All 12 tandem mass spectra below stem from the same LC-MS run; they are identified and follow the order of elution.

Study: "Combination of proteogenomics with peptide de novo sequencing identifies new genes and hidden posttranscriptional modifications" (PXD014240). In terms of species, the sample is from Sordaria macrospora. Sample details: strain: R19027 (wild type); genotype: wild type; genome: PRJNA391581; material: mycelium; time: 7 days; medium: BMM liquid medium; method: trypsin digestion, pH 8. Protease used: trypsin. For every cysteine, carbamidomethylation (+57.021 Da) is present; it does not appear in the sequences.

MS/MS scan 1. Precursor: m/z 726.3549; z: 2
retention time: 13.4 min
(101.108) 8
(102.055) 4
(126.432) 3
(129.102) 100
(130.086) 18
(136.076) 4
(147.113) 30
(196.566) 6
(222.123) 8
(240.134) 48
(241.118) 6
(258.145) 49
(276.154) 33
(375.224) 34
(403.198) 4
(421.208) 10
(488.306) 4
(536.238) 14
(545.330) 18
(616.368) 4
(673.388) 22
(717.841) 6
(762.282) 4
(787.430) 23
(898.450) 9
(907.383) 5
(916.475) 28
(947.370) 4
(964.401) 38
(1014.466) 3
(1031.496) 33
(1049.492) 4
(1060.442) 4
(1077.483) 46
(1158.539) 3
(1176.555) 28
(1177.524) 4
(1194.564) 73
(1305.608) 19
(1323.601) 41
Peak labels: 147.113 -> y1 +K, 276.154 -> y2 +E, 375.224 -> y3 +V, 488.306 -> y4 +I, 545.330 -> y5 +G, 616.368 -> y6 +A, 673.388 -> y7 +G, 787.430 -> y8 +N, 916.475 -> y9 +E, 1031.496 -> y10 +D, 1194.564 -> y11 +Y, 1323.601 -> y12 +E, 258.145 -> b2 +KE, 421.208 -> b3 +Y, 536.238 -> b4 +D, 907.383 -> b8, 964.401 -> b9 +G, 1077.483 -> b10 +I, 1176.555 -> b11 +V, 1305.608 -> b12 +E, 129.102 -> y1-H2O, 130.086 -> y1-NH3, 1014.466 -> y10-NH3, 240.134 -> b2-H2O, 241.118 -> b2-NH3, 403.198 -> b3-H2O, 947.370 -> b9-NH3, 1158.539 -> b11-H2O, 101.108 -> a1, 1049.492 -> a10, 717.841 -> precursor-NH3++, 102.055 -> E immonium, 136.076 -> Y immonium
Proposed peptide: KEYDENGAGIVEK
Match confidence: near certain, 99%

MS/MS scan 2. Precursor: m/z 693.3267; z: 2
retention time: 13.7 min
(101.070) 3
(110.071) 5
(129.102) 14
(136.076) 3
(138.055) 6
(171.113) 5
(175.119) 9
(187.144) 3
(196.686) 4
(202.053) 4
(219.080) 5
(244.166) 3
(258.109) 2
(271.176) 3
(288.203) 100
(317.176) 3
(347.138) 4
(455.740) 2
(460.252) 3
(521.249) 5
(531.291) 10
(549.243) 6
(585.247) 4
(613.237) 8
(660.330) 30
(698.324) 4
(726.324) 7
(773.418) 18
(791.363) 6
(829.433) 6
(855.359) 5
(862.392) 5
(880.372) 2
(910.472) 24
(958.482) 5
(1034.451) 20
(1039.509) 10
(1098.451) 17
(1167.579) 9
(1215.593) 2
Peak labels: 175.119 -> y1 +R, 288.203 -> y2 +I, 460.252 -> y4 +GD, 531.291 -> y5 +A, 660.330 -> y6 +E, 773.418 -> y7 +I, 910.472 -> y8 +H, 455.740 -> y8++, 1039.509 -> y9 +E, 1167.579 -> y10 +Q, 219.080 -> b2 +AM(ox), 347.138 -> b3 +Q, 613.237 -> b5 +EH, 726.324 -> b6 +I, 855.359 -> b7 +E, 1098.451 -> b10 +AGD, 271.176 -> y2-NH3, 549.243 -> b5-CH4SO, 791.363 -> b7-CH4SO, 1034.451 -> b10-CH4SO, 585.247 -> a5, 698.324 -> a6, 258.109 -> internal QE, 101.070 -> Q immonium, 110.071 -> H immonium
Proposed peptide: AM(ox)QEHIEAGDIR
Match confidence: near certain, 99%

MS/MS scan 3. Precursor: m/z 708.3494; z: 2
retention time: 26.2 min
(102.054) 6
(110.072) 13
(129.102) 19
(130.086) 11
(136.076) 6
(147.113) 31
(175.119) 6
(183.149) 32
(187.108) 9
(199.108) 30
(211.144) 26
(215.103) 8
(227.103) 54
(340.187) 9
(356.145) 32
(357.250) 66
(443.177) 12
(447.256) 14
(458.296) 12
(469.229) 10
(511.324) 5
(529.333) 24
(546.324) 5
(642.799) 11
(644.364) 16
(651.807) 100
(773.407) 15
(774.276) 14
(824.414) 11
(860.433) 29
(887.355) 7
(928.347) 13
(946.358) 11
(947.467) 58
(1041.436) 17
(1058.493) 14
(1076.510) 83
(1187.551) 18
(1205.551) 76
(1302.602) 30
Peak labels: 147.113 -> y1 +K, 357.250 -> y3 +PI, 458.296 -> y4 +T, 529.333 -> y5 +A, 644.364 -> y6 +D, 773.407 -> y7 +E, 860.433 -> y8 +S, 947.467 -> y9 +S, 1076.510 -> y10 +E, 1205.551 -> y11 +E, 1302.602 -> y12 +P, 651.807 -> y12++, 211.144 -> b2 +IP, 340.187 -> b3 +E, 469.229 -> b4 +E, 887.355 -> b8, 129.102 -> y1-H2O, 130.086 -> y1-NH3, 511.324 -> y5-H2O, 1058.493 -> y10-H2O, 1187.551 -> y11-H2O, 642.799 -> y12-H2O++, 1041.436 -> b10-H2O, 183.149 -> a2, 199.108 -> internal TP, 227.103 -> internal PE, 356.145 -> internal PEE, 443.177 -> internal PEES, 102.054 -> E immonium
Proposed peptide: IPEESSEDATPIK
Match confidence: near certain, 99%

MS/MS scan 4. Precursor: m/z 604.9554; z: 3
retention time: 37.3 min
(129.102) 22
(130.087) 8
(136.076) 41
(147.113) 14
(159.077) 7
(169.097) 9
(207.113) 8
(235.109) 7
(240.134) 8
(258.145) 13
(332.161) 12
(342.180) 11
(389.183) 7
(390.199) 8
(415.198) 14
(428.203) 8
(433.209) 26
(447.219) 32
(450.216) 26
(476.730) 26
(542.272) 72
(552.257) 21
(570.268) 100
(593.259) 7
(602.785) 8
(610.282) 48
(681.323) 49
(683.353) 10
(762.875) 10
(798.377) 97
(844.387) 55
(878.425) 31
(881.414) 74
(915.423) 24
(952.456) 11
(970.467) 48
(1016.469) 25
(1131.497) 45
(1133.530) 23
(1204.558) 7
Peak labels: 147.113 -> y1 +K, 878.425 -> y8, 683.353 -> y12++, 159.077 -> b2 +TG, 1133.530 -> b11, 1204.558 -> b12 +A, 602.785 -> b12++, 129.102 -> y1-H2O, 130.087 -> y1-NH3
Proposed peptide: TGMTGVMEKPTAEDFAK
Match confidence: very likely, 90%

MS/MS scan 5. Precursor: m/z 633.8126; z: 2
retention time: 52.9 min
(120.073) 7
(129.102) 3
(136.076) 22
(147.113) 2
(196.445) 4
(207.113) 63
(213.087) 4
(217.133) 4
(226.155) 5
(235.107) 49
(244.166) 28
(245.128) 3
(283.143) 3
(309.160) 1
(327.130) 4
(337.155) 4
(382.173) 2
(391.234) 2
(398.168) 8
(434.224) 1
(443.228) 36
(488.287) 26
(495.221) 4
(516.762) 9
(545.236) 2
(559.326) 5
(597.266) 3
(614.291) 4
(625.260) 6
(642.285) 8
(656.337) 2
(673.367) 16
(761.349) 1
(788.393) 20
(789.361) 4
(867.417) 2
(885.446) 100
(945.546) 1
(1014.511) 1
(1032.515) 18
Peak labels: 147.113 -> y1 +K, 244.166 -> y2 +P, 391.234 -> y3 +F, 488.287 -> y4 +P, 559.326 -> y5 +A, 673.367 -> y6 +N, 788.393 -> y7 +D, 885.446 -> y8 +P, 443.228 -> y8++, 1032.515 -> y9 +F, 516.762 -> y9++, 235.107 -> b2 +AY, 382.173 -> b3 +F, 129.102 -> y1-H2O, 226.155 -> y2-H2O, 656.337 -> y6-NH3, 434.224 -> y8-H2O++, 1014.511 -> y9-H2O, 207.113 -> a2, 213.087 -> internal PD, 217.133 -> internal FP-CO, 245.128 -> internal FP, 327.130 -> internal PDN, 398.168 -> internal PDNA, 495.221 -> internal PDNAP, 642.285 -> internal PDNAPF, 136.076 -> Y immonium
Proposed peptide: AYFPDNAPFPK
Match confidence: near certain, 99%

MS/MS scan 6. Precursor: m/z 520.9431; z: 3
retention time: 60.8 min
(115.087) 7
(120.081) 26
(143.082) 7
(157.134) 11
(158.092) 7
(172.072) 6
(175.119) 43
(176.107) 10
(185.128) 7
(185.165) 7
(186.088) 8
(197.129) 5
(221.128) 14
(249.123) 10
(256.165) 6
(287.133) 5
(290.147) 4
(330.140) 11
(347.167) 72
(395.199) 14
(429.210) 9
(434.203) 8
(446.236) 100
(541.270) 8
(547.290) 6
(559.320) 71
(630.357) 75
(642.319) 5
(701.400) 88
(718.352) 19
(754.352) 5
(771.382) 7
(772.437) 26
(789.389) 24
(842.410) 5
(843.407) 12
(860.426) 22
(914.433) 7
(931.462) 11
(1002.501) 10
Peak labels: 175.119 -> y1 +R, 290.147 -> y2 +D, 347.167 -> y3 +G, 446.236 -> y4 +V, 559.320 -> y5 +L, 630.357 -> y6 +A, 701.400 -> y7 +A, 772.437 -> y8 +A, 249.123 -> b2 +FT, 434.203 -> b4 +GQ, 547.290 -> b5 +L, 718.352 -> b7 +GN, 789.389 -> b8 +A, 860.426 -> b9 +A, 931.462 -> b10 +A, 1002.501 -> b11 +A, 158.092 -> y1-NH3, 330.140 -> y3-NH3, 429.210 -> y4-NH3, 771.382 -> b8-H2O, 842.410 -> b9-H2O, 843.407 -> b9-NH3, 914.433 -> b10-NH3, 221.128 -> a2, 115.087 -> internal AA-CO, 143.082 -> internal AA, 157.134 -> internal AL-CO, 172.072 -> internal GN, 185.128 -> internal AL, 186.088 -> internal GQ, 256.165 -> internal AAL, 287.133 -> internal TGQ, 120.081 -> F immonium
Proposed peptide: FTGQLGNAAAALVGDR
Match confidence: near certain, 99%

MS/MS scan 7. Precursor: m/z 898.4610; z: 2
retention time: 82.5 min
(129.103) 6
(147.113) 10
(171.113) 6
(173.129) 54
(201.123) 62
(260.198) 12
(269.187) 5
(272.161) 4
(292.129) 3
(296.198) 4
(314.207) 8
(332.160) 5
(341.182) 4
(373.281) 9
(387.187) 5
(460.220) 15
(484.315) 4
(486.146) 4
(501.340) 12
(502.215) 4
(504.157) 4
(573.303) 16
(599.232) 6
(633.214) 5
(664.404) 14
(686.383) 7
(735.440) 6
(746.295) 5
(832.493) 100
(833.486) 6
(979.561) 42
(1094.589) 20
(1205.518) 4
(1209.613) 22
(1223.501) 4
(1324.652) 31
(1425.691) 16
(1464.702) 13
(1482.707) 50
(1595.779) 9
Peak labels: 147.113 -> y1 +K, 260.198 -> y2 +L, 373.281 -> y3 +I, 501.340 -> y4 +Q, 664.404 -> y5 +Y, 735.440 -> y6 +A, 832.493 -> y7 +P, 979.561 -> y8 +F, 1094.589 -> y9 +D, 1209.613 -> y10 +D, 1324.652 -> y11 +D, 1425.691 -> y12 +T, 1482.707 -> y13 +G, 201.123 -> b2 +SL, 314.207 -> b3 +L, 129.103 -> y1-H2O, 484.315 -> y4-NH3, 1464.702 -> y13-H2O, 296.198 -> b3-H2O, 173.129 -> a2, 171.113 -> internal LG, 272.161 -> internal LGT, 292.129 -> internal YQ, 332.160 -> internal PAY, 387.187 -> internal LGTD, 460.220 -> internal PAYQ, 573.303 -> internal PAYQI, 686.383 -> internal PAYQIL
Proposed peptide: SLLGTDDDFPAYQILK
Match confidence: near certain, 99%

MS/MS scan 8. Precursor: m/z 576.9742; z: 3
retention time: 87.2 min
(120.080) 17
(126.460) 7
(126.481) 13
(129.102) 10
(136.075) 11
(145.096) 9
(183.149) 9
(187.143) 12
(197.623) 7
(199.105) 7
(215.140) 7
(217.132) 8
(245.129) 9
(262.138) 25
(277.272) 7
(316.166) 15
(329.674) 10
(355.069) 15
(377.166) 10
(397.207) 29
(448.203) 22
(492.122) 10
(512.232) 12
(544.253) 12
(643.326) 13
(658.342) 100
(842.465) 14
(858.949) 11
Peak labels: 262.138 -> y2 +DK, 377.166 -> y3 +D, 448.203 -> y4 +A, 658.342 -> y6 +PL, 329.674 -> y6++, 842.465 -> y8 +AL, 544.253 -> b5, 643.326 -> b6 +V, 129.102 -> y1-H2O, 145.096 -> a2, 217.132 -> internal PF-CO, 245.129 -> internal PF, 316.166 -> internal PFA, 397.207 -> internal PLAD, 512.232 -> internal PLADD, 120.080 -> F immonium
Proposed peptide: TAEELVPFALPLADDK
Match confidence: very likely, 90%

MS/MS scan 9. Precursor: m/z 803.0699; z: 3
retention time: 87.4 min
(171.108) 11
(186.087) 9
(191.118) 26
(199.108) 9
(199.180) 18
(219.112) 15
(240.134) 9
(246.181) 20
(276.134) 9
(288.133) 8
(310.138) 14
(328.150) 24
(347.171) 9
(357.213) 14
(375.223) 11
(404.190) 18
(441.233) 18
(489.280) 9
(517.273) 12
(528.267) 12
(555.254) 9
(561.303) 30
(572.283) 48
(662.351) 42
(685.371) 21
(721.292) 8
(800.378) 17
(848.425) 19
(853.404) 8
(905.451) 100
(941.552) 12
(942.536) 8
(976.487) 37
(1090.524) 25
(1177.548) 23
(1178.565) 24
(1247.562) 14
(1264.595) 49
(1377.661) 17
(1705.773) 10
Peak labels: 246.181 -> y2 +VK, 375.223 -> y3 +E, 561.303 -> y4 +W, 662.351 -> y5 +T, 848.425 -> y6 +W, 905.451 -> y7 +G, 976.487 -> y8 +A, 1090.524 -> y9 +N, 1177.548 -> y10 +S, 1264.595 -> y11 +S, 1377.661 -> y12 +L, 219.112 -> b2 +AF, 347.171 -> b3 +Q, 404.190 -> b4 +G, 517.273 -> b5 +L, 357.213 -> y3-H2O, 1247.562 -> y11-NH3, 685.371 -> b7-H2O, 191.118 -> a2, 489.280 -> a5, 186.087 -> internal QG, 199.108 -> internal PT, 276.134 -> internal FQ, 288.133 -> internal WT, 310.138 -> internal PTE-H2O, 328.150 -> internal PTE, 441.233 -> internal PTEL, 528.267 -> internal PTELS
Proposed peptide: AFQGLSVPTELSSNAGWTWEVK
Match confidence: near certain, 99%

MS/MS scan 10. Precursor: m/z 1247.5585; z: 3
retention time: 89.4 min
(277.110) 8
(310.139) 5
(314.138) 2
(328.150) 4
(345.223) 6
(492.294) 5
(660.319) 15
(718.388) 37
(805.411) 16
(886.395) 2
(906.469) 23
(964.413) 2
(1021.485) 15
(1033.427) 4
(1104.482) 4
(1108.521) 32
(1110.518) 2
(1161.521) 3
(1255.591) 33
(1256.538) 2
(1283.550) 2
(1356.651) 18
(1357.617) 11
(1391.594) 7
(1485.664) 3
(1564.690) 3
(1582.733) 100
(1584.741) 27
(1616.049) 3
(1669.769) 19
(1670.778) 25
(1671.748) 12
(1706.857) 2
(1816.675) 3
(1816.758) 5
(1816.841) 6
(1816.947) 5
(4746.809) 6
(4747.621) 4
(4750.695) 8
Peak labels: 345.223 -> y3 +AVR, 492.294 -> y4 +F, 718.388 -> y6 +PE, 805.411 -> y7 +S, 906.469 -> y8 +T, 1021.485 -> y9 +D, 1108.521 -> y10 +S, 1255.591 -> y11 +F, 1356.651 -> y12 +T, 1485.664 -> y13 +E, 1582.733 -> y14 +P, 1669.769 -> y15 +S, 1816.841 -> y16 +F, 660.319 -> b6, 1104.482 -> b10, 1161.521 -> b11 +G, 1391.594 -> b13 +TE, 310.139 -> internal PET-H2O, 328.150 -> internal PET, 1670.778 -> y15 isotope
Proposed peptide: SLTKDDPEM(ox)AGTEWAFEFSPETFSDTSPEFAVR
Match confidence: near certain, 99%

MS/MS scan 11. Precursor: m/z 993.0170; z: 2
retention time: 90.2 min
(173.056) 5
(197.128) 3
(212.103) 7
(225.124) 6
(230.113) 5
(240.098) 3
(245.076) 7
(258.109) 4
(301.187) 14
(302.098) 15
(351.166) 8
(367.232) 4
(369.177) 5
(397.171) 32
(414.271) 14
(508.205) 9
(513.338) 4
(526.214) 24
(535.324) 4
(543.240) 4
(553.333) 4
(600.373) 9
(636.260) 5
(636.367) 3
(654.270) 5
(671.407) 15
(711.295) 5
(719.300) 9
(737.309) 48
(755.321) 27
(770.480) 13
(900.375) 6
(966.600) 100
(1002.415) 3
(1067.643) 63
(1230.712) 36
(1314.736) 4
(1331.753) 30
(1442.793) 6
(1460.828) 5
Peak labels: 301.187 -> y3 +GPK, 414.271 -> y4 +I, 513.338 -> y5 +V, 600.373 -> y6 +S, 671.407 -> y7 +A, 770.480 -> y8 +V, 966.600 -> y10 +PV, 1067.643 -> y11 +T, 1230.712 -> y12 +Y, 1331.753 -> y13 +T, 225.124 -> b2 +(pyro)-QL, 397.171 -> b4 +GD, 526.214 -> b5 +E, 654.270 -> b6 +Q, 755.321 -> b7 +T, 1314.736 -> y13-NH3, 1442.793 -> y14-NH3, 508.205 -> b5-H2O, 636.260 -> b6-H2O, 737.309 -> b7-H2O, 900.375 -> b8-H2O, 1002.415 -> b9-NH3, 197.128 -> a2, 369.177 -> a4, 173.056 -> internal GD, 212.103 -> internal QT-H2O, 230.113 -> internal QT, 240.098 -> internal EQ-H2O, 245.076 -> internal DE, 258.109 -> internal EQ, 302.098 -> internal GDE, 367.232 -> internal PVVA, 553.333 -> internal PVVASV
Proposed peptide: (pyro)-QLGDEQTYTPVVASVIGPK
Match confidence: near certain, 99%

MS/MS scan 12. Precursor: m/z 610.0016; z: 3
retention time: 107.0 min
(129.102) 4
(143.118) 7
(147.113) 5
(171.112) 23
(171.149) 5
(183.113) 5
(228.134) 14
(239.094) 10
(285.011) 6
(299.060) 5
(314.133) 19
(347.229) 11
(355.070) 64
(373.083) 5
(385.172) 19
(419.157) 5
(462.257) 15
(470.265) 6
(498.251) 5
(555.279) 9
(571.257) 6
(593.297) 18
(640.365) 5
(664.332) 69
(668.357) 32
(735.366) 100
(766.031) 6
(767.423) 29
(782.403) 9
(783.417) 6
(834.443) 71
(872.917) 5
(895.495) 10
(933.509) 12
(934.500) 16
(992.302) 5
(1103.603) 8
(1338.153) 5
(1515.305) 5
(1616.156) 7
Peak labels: 147.113 -> y1 +K, 347.229 -> y3 +TV, 462.257 -> y4 +D, 593.297 -> y5 +M, 664.332 -> y6 +A, 735.366 -> y7 +A, 834.443 -> y8 +V, 933.509 -> y9 +V, 1103.603 -> y11 +GL, 228.134 -> b3 +AGV, 782.403 -> b9, 895.495 -> b10 +L, 129.102 -> y1-H2O, 143.118 -> internal LG-CO, 171.112 -> internal LG, 314.133 -> internal PTD, 385.172 -> internal PTDA, 419.157 -> internal AMDT, 555.279 -> internal PTDALG
Proposed peptide: AGVPTDALGLVVAAMDTVK
Match confidence: near certain, 99%